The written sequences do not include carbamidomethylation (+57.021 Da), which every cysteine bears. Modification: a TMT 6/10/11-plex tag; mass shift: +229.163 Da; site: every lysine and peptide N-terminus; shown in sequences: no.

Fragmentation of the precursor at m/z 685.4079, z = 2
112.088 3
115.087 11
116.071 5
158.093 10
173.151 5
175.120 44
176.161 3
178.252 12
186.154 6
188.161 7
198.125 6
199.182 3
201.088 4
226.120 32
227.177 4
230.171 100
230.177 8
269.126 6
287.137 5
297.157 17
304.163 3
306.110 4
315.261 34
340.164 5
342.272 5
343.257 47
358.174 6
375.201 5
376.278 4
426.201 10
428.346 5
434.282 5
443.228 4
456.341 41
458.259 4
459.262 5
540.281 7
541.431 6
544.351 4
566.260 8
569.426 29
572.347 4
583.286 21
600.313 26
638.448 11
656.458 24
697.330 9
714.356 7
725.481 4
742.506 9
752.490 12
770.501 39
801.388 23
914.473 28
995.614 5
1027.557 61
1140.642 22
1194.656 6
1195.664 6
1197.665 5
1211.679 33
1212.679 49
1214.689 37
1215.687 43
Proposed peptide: ILLSNPQAER
Est. probability: 0.99
Other contenders: none in contention
Chemical formula: C57[13C]4H105N16[15N]O18
Calculated mass: 1368.7928 Da
Error: +6.2 ppm
Intensity explained: 68%
Bond coverage: 8 of 9
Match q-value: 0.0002
Protein match: Diguanylate cyclase and metal dependent phosphohydrolase (Dhaf_4565, B8FWR8)
Species: Desulfitobacterium hafniense
Observed mass: 1368.801 Da
Identified fragments:
112.088 3 imm. R-NH3
115.087 11 unassigned
116.071 5 unassigned
158.093 10 y1-NH3
173.151 5 unassigned
175.120 44 y1
176.161 3 unassigned
178.252 12 unassigned
186.154 6 unassigned
188.161 7 unassigned
198.125 6 internal PQ-CO
199.182 3 internal LL-CO
201.088 4 internal AE
226.120 32 internal PQ
227.177 4 internal LL
230.171 100 tag ion
230.177 8 unassigned
269.126 6 unassigned
287.137 5 y2-NH3
297.157 17 internal PQA
304.163 3 y2
306.110 4 unassigned
315.261 34 a1
340.164 5 internal NPQ
342.272 5 unassigned
343.257 47 b1
358.174 6 y3-NH3
375.201 5 y3
376.278 4 unassigned
426.201 10 internal PQAE
428.346 5 a2
434.282 5 unassigned
443.228 4 unassigned
456.341 41 b2
458.259 4 unassigned
459.262 5 unassigned
540.281 7 unassigned
541.431 6 a3
544.351 4 unassigned
566.260 8 unassigned
569.426 29 b3
572.347 4 unassigned
583.286 21 y5-NH3
600.313 26 y5
638.448 11 b4-H2O
656.458 24 b4
697.330 9 y6-NH3
714.356 7 y6
725.481 4 unassigned
742.506 9 a5
752.490 12 b5-H2O
770.501 39 b5
801.388 23 y7
914.473 28 y8
995.614 5 b7
1027.557 61 y9
1140.642 22 unassigned
1194.656 6 unassigned
1195.664 6 unassigned
1197.665 5 unassigned
1211.679 33 unassigned
1212.679 49 unassigned
1214.689 37 unassigned
1215.687 43 unassigned

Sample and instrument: The sample was sourced from Desulfitobacterium hafniense DCB-2. The sample: strain: DCB-2; material: cells; extract: OFF-Gel peptide fraction; fraction: 07. The protein sample was treated with trypsin for digestion. Instrument = Orbitrap Fusion Lumos; fragmentation = HCD.